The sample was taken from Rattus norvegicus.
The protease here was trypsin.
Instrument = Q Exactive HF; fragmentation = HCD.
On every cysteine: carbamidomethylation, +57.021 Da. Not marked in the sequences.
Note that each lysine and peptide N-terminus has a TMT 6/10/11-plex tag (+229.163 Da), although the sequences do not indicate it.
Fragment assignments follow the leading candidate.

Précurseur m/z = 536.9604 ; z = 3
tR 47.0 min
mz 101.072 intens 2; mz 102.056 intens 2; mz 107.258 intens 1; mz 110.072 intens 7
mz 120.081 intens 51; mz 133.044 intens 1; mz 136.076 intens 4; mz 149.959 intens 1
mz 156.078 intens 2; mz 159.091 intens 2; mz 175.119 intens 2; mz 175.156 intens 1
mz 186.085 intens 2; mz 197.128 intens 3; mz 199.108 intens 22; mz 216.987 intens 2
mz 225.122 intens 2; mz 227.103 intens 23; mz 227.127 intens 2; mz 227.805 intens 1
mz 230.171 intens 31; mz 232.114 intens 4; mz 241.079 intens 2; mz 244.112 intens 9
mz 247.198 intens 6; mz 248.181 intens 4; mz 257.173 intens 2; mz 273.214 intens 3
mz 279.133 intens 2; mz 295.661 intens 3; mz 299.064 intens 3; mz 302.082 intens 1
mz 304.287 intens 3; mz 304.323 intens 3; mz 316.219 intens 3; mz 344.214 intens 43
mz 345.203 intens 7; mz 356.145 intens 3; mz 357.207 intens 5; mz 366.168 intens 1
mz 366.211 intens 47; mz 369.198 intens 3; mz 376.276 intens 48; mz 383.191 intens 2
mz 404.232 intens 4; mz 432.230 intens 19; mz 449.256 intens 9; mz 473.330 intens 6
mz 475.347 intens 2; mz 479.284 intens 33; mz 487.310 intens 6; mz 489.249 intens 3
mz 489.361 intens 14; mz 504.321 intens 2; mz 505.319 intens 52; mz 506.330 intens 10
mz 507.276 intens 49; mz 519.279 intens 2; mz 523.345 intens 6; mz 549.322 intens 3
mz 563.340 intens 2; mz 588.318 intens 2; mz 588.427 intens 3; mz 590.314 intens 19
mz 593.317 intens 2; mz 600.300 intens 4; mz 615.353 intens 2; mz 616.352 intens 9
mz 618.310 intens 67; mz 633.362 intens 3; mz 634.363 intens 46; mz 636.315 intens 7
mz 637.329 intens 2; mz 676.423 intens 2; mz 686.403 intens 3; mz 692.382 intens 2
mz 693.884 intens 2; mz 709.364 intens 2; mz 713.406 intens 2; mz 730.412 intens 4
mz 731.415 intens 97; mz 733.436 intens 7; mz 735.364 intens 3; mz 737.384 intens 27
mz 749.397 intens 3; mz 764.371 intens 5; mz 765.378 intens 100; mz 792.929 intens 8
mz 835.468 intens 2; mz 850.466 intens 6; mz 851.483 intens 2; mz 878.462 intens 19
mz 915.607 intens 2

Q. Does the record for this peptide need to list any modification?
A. No modifications to list.

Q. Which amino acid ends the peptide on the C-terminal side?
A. K, that is, lysine.

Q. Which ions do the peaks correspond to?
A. 376.28 = y1, 505.32 = y2, 634.36 = y3, 731.42 = y4, 366.21 = y4++, 432.23 = b2, 618.31 = b3, 765.38 = b4, 878.46 = b5, 487.31 = y2-H2O, 616.35 = y3-H2O, 713.41 = y4-H2O, 357.21 = y4-H2O++, 600.30 = b3-H2O, 404.23 = a2, 590.31 = a3, 737.38 = a4, 850.47 = a5, 199.11 = int(PE-CO), 227.10 = int(PE), 356.15 = int(PEE), 102.06 = imm E, 120.08 = imm F, 159.09 = imm W, 230.17 = tag ion

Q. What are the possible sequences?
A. DSWFLPEEK
ID confidence: almost certain
Other possibilities: nothing close

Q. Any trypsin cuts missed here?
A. None were missed.

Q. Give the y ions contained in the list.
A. y1, y2, y3 and y4.

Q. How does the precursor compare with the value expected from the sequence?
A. m/z calculated: 536.9606. Resulting error: -0.5 ppm.